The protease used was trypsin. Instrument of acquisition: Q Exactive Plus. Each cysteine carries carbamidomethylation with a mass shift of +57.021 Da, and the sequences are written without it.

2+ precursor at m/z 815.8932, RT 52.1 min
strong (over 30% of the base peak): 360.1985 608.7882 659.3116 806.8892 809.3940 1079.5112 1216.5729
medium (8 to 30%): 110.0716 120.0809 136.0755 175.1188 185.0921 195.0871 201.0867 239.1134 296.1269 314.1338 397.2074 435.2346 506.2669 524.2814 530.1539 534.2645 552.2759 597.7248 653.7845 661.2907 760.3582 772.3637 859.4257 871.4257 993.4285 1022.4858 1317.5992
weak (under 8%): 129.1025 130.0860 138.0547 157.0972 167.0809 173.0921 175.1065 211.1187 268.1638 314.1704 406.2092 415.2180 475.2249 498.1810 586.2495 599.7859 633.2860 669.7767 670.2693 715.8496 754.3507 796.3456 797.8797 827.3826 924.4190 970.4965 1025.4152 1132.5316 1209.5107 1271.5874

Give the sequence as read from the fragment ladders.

The precursor ion (m/z 815.8932, charge 2+) has a neutral mass of 1629.772 Da.

y ladder (C-terminus first), start = water + proton (19.018):
y1 175.1188: +156.1010 = R
y3 360.1985: +185.0797 = a gap consistent with A + N, or G + Q
y4 475.2249: +115.0264 = D
y? 661.2907: +186.0658 = a gap consistent with W, or A + D, or E + G
y? 760.3582: +99.0675 = V
y? 859.4257: +99.0675 = V
y? 1022.4858: +163.0601 = Y
y? 1079.5112: +57.0254 = G
y? 1216.5729: +137.0617 = H
Whole peptide (MH+) minus the last y ion: 414.21 = an unresolved gap

In the b series, reading runs from the N-terminus and begins at a proton (1.007):
b2 201.0867: +200.0794 = a gap consistent with A + E
b3 314.1704: +113.0837 = L/I
b4 415.2180: +101.0476 = T
b5 552.2759: +137.0579 = H
b7 772.3637: +220.0878 = a gap consistent with G + Y
b8 871.4257: +99.0620 = V
b9 970.4965: +99.0708 = V
b? 1271.5874: +301.0909 = a gap consistent with D + W
Subtract the last b ion from the whole peptide (MH+, less water): 341.18 = an unresolved gap

So far the sequence reads [200.0794]LTHGYVV[186.0658]D[185.0797]R, with masses in place of the unread parts. L is written for L/I.

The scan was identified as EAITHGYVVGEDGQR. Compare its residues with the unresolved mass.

- EA: calculated 200.080, observed 200.0794
- GE: calculated 186.064, observed 186.0658
- GQ: calculated 185.080, observed 185.0797
The peptide's calculated mass is 1629.775 Da.

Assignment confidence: 0.99
Fragment annotation: 1079.5112 (y10), 360.1985 (y3), 806.8892 (p-H2O 2+), 608.7882 (y11 2+), 1216.5729 (y11), 659.3116 (y12 2+), 760.3582 (y7), 661.2907 (y6), 110.0716 (imm H), 859.4257 (y8), 201.0867 (b2), 1022.4858 (y9), 239.1134 (int(TH)), 136.0755 (imm Y), 175.1188 (y1), 534.2645 (b5-H2O), 772.3637 (b7), 871.4257 (b8), 397.2074 (b4-H2O), 524.2814 (a5), 195.0871 (int(HG)), 552.2759 (b5), 415.2180 (b4), 314.1704 (b3), 715.8496 (y13 2+), 970.4965 (b9), 754.3507 (b7-H2O), 1271.5874 (b12), 129.1025 (int(VG-CO)), 157.0972 (int(VG)), 211.1187 (int(TH-CO)), 475.2249 (y4), 173.0921 (a2), 599.7859 (y11-H2O 2+)